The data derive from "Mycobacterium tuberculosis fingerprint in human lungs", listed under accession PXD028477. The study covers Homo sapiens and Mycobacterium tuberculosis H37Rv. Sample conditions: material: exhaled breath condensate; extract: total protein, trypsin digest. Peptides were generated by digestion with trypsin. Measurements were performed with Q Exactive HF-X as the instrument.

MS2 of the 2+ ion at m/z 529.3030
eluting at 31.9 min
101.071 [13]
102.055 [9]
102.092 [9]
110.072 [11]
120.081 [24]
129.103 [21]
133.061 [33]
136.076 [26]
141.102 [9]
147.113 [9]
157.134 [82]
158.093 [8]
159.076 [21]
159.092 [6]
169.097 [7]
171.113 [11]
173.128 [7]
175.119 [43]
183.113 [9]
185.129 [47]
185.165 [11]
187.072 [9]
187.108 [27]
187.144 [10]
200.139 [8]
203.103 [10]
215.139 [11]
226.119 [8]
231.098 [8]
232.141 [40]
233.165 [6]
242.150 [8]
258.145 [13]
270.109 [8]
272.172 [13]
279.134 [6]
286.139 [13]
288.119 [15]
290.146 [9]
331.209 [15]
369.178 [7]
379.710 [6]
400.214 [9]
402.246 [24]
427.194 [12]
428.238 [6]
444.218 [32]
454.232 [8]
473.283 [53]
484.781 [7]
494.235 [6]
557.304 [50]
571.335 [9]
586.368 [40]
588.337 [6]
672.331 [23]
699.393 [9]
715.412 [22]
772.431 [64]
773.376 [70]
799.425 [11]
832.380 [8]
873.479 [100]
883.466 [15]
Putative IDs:
1. ALTGELAAGVR [99%]
Modifications: none; Calculated mass: 1056.5928 Da; Mass error: -1.2 ppm; Backbone bonds with an ion: 8 of 10; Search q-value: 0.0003; Protein match: Tryptophan synthase alpha chain (trpA, P9WFY1); Location: 255-265; Species: Mycobacterium tuberculosis; Observed mass: 1056.591 Da
Assigned peaks:
y1: 175.119
y3: 331.209
y4: 402.246
y5: 473.283
y6: 586.368
y7: 715.412
y8: 772.431
y9: 873.479
b2: 185.129
y1-17: 158.093
y9-18^2: 428.238
y10-18^2: 484.781
b5-18: 454.232
a2: 157.134
internal TG: 159.076
internal GE: 187.072
internal LT-28: 187.144
internal LT: 215.139
internal TGE-18: 270.109
internal TGE: 288.119
imm. E: 102.055
Looks chimeric with: DGITDLPDGR, 2+, precursor 529.76. Ions: y2 232.141, b3 286.139, y4 444.218, y5 557.304, y6 672.331, y7 773.376